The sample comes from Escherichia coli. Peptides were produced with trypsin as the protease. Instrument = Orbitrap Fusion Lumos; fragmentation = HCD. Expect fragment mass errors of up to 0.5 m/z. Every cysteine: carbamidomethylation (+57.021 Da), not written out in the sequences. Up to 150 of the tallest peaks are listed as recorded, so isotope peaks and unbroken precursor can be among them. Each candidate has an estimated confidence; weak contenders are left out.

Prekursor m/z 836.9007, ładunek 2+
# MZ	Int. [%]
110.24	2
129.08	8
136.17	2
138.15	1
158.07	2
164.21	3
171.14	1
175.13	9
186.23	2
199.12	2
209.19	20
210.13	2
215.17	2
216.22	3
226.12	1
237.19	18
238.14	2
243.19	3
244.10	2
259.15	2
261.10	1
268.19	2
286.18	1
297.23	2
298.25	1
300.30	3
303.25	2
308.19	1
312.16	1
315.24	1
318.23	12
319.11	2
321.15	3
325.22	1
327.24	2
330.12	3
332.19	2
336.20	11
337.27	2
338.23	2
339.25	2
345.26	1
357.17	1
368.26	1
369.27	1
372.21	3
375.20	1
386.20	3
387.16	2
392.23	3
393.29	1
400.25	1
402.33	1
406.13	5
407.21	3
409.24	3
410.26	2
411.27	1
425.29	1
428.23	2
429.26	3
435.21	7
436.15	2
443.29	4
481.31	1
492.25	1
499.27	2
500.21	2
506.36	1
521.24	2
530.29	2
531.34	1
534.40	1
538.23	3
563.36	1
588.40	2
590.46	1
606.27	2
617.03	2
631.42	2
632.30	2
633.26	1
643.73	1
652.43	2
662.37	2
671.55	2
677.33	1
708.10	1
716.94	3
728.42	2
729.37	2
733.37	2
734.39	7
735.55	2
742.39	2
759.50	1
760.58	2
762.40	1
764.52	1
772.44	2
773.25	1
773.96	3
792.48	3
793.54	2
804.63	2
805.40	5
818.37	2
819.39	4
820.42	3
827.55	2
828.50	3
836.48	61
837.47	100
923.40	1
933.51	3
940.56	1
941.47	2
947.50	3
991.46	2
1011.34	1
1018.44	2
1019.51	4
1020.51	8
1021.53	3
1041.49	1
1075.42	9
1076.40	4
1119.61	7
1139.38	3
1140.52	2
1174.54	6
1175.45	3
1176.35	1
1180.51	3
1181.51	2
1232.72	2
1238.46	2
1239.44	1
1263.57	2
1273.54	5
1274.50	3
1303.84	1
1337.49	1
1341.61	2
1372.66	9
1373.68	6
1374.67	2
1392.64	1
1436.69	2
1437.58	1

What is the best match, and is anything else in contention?
HVVVVGAGNTAM(ox)DCAR
How sure: secure, 99%
Could also be: n/a

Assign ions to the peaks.
y1	175.13
y3	406.13
y4	521.24
y9	1011.34
y11	1139.38
y12	1238.46
y13	1337.49
y14	1436.69
b2	237.19
b3	336.20
b4	435.21
b5	534.40
b7	662.37
y1-17	158.07
b3-18	318.23
a2	209.19
a3	308.19
a6	563.36
b4+i	436.15
y11+i	1140.52
y12+i	1239.44
y14+i	1437.58

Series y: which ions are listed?
y1, y3, y4, y9, y11, y12, y13 and y14.